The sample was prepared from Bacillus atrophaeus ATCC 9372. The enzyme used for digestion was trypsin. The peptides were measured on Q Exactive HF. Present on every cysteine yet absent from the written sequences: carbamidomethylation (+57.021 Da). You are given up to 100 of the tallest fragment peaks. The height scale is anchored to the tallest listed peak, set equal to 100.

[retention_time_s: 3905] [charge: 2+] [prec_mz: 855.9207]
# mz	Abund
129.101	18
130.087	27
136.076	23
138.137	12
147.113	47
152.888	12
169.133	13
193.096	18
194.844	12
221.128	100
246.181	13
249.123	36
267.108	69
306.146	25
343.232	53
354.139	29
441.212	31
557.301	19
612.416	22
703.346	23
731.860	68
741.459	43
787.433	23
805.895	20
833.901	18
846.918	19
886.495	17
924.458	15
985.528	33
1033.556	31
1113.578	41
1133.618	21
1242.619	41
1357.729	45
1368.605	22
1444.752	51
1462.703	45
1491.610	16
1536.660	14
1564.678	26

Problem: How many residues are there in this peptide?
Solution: Residues: 14.

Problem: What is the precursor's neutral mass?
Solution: Taking the proton mass 1.00728 off the m/z and then multiplying by 2 gives 1709.827 Da.

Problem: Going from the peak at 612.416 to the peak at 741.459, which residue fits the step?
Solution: The gap is 129.043, which matches glutamate (E), residue mass 129.043.

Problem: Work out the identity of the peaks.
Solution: {"147.113": "y1", "246.181": "y2", "343.232": "y3", "612.416": "y5", "741.459": "y6", "985.528": "y8", "1113.578": "y9", "557.301": "y9^2+", "1242.619": "y10", "703.346": "y11^2+", "1462.703": "y12", "731.860": "y12^2+", "249.123": "b2", "306.146": "b3", "1368.605": "b11", "129.101": "y1-H2O", "130.087": "y1-NH3", "221.128": "a2", "846.918": "precursor-H2O^2+", "136.076": "imm. Y"}

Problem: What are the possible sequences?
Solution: TFGYEQEDERLPVK
Reliability: very high

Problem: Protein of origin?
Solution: Short chain dehydrogenase (BATR1942_13765, A0ABM5M0I0), residues 160 to 173.

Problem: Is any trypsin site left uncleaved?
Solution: 1 found, after R10.

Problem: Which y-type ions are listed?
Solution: y1, y2, y3, y5, y6, y8, y9, y10, y11 and y12.

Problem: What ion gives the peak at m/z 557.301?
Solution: The ion at m/z 557.301 is y9^2+, corresponding to the last 9 residues (QEDERLPVK), charge 2+.